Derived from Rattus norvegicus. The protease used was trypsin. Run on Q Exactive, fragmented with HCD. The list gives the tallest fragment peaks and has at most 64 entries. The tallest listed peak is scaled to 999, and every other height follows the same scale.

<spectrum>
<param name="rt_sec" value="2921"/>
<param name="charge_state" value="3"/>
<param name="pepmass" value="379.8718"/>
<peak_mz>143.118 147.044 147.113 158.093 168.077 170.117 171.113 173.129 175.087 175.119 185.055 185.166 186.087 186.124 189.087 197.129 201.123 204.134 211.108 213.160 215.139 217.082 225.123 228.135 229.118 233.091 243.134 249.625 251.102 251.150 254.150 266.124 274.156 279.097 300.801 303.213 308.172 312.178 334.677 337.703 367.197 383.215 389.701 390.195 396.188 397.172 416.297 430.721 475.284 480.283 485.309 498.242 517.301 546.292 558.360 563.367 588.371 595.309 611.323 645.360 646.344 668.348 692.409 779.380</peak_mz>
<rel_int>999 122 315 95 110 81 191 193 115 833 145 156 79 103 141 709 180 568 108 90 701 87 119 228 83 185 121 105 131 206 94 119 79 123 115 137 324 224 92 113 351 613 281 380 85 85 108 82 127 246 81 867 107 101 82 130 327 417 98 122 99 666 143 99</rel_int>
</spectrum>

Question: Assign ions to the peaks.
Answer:
m/z 175.119: y1
m/z 312.178: y2
m/z 383.215: y3
m/z 498.242: y4
m/z 249.625: y4(2+)
m/z 611.323: y5
m/z 668.348: y6
m/z 334.677: y6(2+)
m/z 243.134: b2
m/z 158.093: y1-17
m/z 779.380: y7-17
m/z 389.701: y7-18(2+)
m/z 390.195: y7-17(2+)
m/z 225.123: b2-18
m/z 215.139: a2

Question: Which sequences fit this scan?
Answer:
1. EIVQGIDAHR - high, 99%

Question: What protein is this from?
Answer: FGGY carbohydrate kinase domain-containing protein (Fggy, F1LSP9), residues 99 to 108.